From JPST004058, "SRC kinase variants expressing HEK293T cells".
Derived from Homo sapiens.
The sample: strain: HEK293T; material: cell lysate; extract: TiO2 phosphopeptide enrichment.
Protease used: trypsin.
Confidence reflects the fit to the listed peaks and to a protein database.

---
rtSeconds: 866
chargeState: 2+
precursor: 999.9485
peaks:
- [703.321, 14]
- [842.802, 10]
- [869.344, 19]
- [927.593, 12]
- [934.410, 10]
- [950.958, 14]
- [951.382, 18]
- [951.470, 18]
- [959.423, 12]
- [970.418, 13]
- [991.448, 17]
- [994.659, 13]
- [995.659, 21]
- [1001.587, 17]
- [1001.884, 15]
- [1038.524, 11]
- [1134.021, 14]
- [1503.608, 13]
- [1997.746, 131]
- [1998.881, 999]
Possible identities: {"RKPDY[+79.9663]EPVENTDEAQK": "60%", "something unlisted": "40%"}
Fragment annotation: [(869.344, "b6"), (934.410, "y8"), (950.958, "prec-H3PO4 2+"), (991.448, "prec-NH3 2+"), (1998.881, "prec")]